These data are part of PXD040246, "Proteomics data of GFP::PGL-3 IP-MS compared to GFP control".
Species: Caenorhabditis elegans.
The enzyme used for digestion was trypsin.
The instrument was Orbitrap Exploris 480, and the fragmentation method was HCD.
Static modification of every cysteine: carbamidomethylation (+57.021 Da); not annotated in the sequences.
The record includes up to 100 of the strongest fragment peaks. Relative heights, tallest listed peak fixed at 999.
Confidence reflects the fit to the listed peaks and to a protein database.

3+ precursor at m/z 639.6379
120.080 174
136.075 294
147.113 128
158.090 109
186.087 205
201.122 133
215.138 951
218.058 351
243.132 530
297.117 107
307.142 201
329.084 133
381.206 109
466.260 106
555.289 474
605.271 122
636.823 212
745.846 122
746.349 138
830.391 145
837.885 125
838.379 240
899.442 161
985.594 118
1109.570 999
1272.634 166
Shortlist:
1. LEGQGCYPIDNHLLCK - 90%
Mods: only the fixed ones | Chemical formula: C82H129N23O26S2 | Theoretical neutral mass: 1915.8921 Da | Backbone bonds with an ion: 6 of 15 | Taxon: Caenorhabditis elegans | Neutral mass: 1915.892 Da | Order not shown by the fragments: L1-E2, G3-C6, P8-I9, D10-L14
What each peak is: y1 147.113 | y2 307.142 | y7 899.442 | y9 1109.570 | y9++ 555.289 | y10 1272.634 | y10++ 636.823 | y14++ 837.885 | b2 243.132 | a2 215.138 | internal GQ-CO 158.090 | internal GQ 186.087 | internal GC 218.058 | immonium Y 136.075 | y14++ iso1 838.379